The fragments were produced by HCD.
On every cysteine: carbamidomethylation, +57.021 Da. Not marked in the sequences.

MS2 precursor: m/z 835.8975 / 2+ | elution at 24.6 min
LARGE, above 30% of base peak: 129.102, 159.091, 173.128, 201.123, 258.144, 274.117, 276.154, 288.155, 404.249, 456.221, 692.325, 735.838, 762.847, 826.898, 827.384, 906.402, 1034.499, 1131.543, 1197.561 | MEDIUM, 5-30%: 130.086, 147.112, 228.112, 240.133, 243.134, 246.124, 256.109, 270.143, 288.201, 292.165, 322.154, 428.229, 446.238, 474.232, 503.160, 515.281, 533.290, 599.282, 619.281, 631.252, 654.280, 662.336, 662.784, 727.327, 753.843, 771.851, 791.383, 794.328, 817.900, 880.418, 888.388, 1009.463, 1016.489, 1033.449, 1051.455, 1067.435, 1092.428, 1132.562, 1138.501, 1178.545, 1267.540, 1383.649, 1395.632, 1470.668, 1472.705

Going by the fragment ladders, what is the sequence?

The neutral mass of the precursor (m/z 835.8975, 2+) is 1669.780 Da.

y ladder as read from the C-terminus, with water plus a proton (19.018) as the base:
y1 147.112: +128.094 = K
y2 276.154: +129.042 = E
y3 404.249: +128.095 = K
y4 533.290: +129.041 = E
y5 662.336: +129.046 = E
y6 791.383: +129.047 = E
y7 906.402: +115.019 = D
y8 1034.499: +128.097 = K
y9 1197.561: +163.062 = Y
y10 1383.649: +186.088 = W
y11 1470.668: +87.019 = S
How far from the last y ion to MH+? 200.12 = a gap consistent with L/I + S, or T + V

b series, read from the N-terminus, starting from a proton (1.007):
b2 201.123: +200.116 = a gap consistent with L/I + S, or T + V
b3 288.155: +87.032 = S
b4 474.232: +186.077 = W
b ion 880.418: +406.186 = unidentified residues
b ion 1009.463: +129.045 = E
b ion 1138.501: +129.038 = E
b ion 1267.540: +129.039 = E
b ion 1395.632: +128.092 = K
MH+ minus water minus the last b ion: 257.15 = a gap consistent with E + K, or R + T

Together the steps give {200.116}SWYKDEEEKEK, with each open stretch written as its mass.

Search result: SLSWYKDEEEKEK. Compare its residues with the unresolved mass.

SL accounts for the 200.116 gap (calc. 200.116).
The whole peptide comes to 1669.784 Da, against 1669.780 measured.

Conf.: 0.99
Annotation: y1-H2O 129.102; y1-NH3 130.086; y1 147.112; imm W 159.091; a2 173.128; b2 201.123; SW-CO internal 246.124; SW-H2O internal 256.109; y2-H2O 258.144; b3-H2O 270.143; SW internal 274.117; y2 276.154; b3 288.155; YK internal 292.165; y3 404.249; a4 446.238; b4-H2O 456.221; b4 474.232; DEEE internal 503.160; y4-H2O 515.281; y4 533.290; y9++ 599.282; b5-H2O 619.281; y5 662.336; y10++ 692.325; y11-NH3++ 727.327; y11++ 735.838; b12-H2O++ 753.843; b12++ 762.847; y6 791.383; precursor-H2O++ 826.898; precursor-NH3++ 827.384; b7 880.418; y7-H2O 888.388; y7 906.402; b8 1009.463; y8-H2O 1016.489; y8 1034.499; b9 1138.501; y9 1197.561; b10 1267.540; y10 1383.649; b11 1395.632; y11 1470.668